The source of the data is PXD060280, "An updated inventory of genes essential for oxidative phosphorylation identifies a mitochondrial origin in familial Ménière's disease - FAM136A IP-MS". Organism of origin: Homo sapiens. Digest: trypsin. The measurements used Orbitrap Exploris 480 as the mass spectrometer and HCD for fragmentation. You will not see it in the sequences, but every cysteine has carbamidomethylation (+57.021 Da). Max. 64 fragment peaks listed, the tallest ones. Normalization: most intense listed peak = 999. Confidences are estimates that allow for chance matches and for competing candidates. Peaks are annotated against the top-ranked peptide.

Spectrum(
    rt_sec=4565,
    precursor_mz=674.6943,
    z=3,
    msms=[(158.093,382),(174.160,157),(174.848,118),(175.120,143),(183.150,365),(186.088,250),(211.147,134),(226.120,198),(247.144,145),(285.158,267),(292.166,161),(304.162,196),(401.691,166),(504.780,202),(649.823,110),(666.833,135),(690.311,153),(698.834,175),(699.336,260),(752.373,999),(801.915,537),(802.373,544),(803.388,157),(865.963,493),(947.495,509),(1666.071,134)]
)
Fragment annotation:
175.120 y1 +R
304.162 y2 +E
802.373 y7
401.691 y7^2
752.373 y13^2
801.915 y14^2 +V
865.963 y15^2 +K
947.495 y16^2 +Y
292.166 b2 +KY
504.780 b8^2
158.093 y1-NH3
226.120 internal PQ
Potential peptides:
  KYKVPQLEIVPNSAEER with a sodium ion in place of a proton (+21.982 Da); the site is not settled (probable, 90%)
Measured neutral mass: 2021.061 Da